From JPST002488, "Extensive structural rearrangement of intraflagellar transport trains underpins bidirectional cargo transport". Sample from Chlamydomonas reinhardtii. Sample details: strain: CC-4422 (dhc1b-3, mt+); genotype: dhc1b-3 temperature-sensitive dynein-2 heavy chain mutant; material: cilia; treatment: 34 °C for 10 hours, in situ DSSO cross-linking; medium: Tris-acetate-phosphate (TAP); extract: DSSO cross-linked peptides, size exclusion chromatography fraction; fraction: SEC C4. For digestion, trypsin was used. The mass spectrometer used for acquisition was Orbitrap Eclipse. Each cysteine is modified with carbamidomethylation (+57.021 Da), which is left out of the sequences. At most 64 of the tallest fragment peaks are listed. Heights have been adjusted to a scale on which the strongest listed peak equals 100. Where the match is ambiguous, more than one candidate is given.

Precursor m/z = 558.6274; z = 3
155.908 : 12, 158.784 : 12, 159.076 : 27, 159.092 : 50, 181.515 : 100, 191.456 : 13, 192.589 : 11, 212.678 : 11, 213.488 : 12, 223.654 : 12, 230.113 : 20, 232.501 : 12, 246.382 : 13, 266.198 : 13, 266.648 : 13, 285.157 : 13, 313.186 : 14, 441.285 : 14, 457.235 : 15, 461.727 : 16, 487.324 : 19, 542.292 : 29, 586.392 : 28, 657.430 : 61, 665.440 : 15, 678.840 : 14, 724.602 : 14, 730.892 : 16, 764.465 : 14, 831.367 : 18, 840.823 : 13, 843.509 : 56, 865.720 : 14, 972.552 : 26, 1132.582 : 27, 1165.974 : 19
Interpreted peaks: 487.324 y4; 586.392 y5; 657.430 y6; 843.509 y7; 972.552 y8; 1132.582 y9; 159.076 b2; 230.113 b3; 542.292 b7; 831.367 b9; 285.157 internal-AVN; 313.186 internal-AAGL; 159.092 Imm-W
ID: SAAAAGLCEWAVNIIK
Confidence in the match: near certain
Precursor error: -0.2 ppm
Intensity explained: 49%
Cleavages seen: 8 of 15
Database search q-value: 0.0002
Precursor neutral mass: 1672.860 Da